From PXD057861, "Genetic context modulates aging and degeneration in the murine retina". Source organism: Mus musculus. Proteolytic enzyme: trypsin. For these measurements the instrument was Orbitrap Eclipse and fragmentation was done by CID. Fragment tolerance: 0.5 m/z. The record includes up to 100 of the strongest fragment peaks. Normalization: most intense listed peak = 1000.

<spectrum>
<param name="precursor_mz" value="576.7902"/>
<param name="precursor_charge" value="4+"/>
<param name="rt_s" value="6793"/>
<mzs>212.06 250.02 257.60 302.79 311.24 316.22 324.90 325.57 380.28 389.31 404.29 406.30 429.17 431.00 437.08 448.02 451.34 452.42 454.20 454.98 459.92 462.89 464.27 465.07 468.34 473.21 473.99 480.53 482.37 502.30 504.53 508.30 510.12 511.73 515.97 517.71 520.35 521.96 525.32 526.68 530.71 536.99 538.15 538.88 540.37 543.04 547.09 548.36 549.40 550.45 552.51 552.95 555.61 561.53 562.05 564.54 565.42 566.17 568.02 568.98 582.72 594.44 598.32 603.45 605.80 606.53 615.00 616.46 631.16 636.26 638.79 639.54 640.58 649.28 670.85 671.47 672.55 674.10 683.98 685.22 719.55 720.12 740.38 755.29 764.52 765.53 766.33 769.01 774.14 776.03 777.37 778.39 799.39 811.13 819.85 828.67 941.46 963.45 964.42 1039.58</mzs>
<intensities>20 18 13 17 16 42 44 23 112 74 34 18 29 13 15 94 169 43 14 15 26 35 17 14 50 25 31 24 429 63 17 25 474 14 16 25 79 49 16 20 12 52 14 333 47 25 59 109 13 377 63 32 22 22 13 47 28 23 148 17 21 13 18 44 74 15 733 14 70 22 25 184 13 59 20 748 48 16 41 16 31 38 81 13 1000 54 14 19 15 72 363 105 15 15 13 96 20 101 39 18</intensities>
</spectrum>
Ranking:
  [+304.2071]-GWTQWIEGDELHLEMR (0.99)
PTMs: a TMTpro tag on the N-terminus; Molecular formula: C97[13C]7H155N25[15N]2O30S; Monoisotopic mass: 2303.1329 Da; Precursor error: -0.5 ppm; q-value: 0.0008; Source protein: Retinol-binding protein 1 (Rbp1, Q00915); Residues: 106-121; Species: Mus musculus; Observed mass: 2303.132 Da; Order not shown by the fragments: G1-T3, D9-R16
Labelled peaks: {"y8++": 521.96, "y9++": 550.45, "y10++": 615.00, "y11++": 671.47, "y11+++": 448.02, "y12++": 764.52, "y12+++": 510.12, "y13++": 828.67, "b3": 649.28, "b4": 777.37, "b5": 963.45, "b5++": 482.37, "b6++": 538.88, "a2": 520.35, "y4 or b2": 548.36, "b4 isotope": 778.39, "b5 isotope": 964.42}